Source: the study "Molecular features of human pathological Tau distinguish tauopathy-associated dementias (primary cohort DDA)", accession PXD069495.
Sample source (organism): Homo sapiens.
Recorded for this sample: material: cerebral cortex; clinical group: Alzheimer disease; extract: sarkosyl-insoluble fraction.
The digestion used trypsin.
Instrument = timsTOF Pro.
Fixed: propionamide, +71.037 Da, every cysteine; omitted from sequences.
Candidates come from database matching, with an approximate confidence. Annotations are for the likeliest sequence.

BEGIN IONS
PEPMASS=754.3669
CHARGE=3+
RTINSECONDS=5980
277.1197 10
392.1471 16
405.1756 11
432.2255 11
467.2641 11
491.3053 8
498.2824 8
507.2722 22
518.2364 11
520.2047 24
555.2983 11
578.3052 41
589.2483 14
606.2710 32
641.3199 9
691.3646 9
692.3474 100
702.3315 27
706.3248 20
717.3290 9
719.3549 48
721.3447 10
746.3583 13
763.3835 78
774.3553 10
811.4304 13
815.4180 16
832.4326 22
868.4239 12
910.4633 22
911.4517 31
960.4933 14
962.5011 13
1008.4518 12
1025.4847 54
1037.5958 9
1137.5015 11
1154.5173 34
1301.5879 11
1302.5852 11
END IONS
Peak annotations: 507.2722 -> y4; 578.3052 -> y5; 692.3474 -> y6; 763.3835 -> y7; 910.4633 -> y8; 1025.4847 -> y9; 1154.5173 -> y10; 1301.5879 -> y11; 432.2255 -> b4; 606.2710 -> b5; 719.3549 -> b6; 832.4326 -> b7; 960.4933 -> b8; 746.3583 -> y7-17; 1008.4518 -> y9-17; 1137.5015 -> y10-17; 706.3248 -> y12-18(2+); 589.2483 -> b5-17; 702.3315 -> b6-17; 815.4180 -> b7-17; 691.3646 -> a6; 277.1197 -> internal FE; 392.1471 -> internal FED; 405.1756 -> internal QFE; 520.2047 -> internal QFED; 1302.5852 -> y11 13C
Candidates:
1. FGINCLIQFEDFANANAFR [secure]
PTMs: only the fixed ones
Calculated monoisotopic mass: 2260.0735 Da
Explained intensity: 81%
Backbone bonds with an ion: 12 of 18
Species: Homo sapiens
Order not fixed by the main ion series: F1-N4, N16-R19